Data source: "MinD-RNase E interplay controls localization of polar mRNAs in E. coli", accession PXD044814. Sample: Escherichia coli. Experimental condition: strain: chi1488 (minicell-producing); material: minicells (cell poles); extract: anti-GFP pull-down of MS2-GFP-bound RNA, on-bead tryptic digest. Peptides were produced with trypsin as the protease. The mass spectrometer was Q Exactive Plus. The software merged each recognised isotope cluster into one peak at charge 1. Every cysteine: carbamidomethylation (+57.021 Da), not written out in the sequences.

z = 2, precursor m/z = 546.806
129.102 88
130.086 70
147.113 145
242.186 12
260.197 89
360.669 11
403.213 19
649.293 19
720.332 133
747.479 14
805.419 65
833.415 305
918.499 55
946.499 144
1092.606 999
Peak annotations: y1-H2O 129.102, y1-NH3 130.086, y1 147.113, y2-H2O 242.186, y2 260.197, b6 2+ 360.669, b5 649.293, b6 720.332, a7 805.419, b7 833.415, a8 918.499, b8 946.499, prec 1092.606
Proposed peptides: {"AYREEAIIK": 0.99}
Mods: none | Formula: C49H81N13O15 | Calculated mass: 1091.5975 Da | Explained intensity: 98% | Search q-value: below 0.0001 | From protein: Tryptophanase (tnaA, Q8XB34) | Protein positions: 25-33 | Protein's organism: Escherichia coli | Measured neutral mass: 1091.597 Da | Order not fixed by the main ion series: A1-E5